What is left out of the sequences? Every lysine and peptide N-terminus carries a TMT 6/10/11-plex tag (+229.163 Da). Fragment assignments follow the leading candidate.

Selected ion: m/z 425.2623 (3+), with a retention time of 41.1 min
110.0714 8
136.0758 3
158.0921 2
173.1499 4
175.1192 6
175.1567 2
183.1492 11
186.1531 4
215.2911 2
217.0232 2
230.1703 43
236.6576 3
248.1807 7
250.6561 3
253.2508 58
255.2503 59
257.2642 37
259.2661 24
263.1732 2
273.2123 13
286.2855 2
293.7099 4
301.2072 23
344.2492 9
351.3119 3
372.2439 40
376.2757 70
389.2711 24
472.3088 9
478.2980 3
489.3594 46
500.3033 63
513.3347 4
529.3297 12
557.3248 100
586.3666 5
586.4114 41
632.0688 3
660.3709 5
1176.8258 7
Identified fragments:
376.2757: y1
489.3594: y2
586.4114: y3
293.7099: y3(2+)
301.2072: b1
372.2439: b2
500.3033: b3
557.3248: b4
273.2123: a1
344.2492: a2
472.3088: a3
529.3297: a4
230.1703: intact tag
Proposed sequence: AAQGMPLK - firm
Modifications: only the fixed ones
Chemical formula: C51[13C]8H102N12[15N]2O14S
Theoretical neutral mass: 1272.7630 Da
Precursor error: +1.6 ppm
Intensity explained: 62%
Bonds covered: 7 of 7
Measured neutral mass: 1272.765 Da
Residues whose order the peaks leave open: none

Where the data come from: Sample origin: Lathyrus oleraceus subsp. oleraceus. Digestion: trypsin. Acquisition instrument: Q Exactive.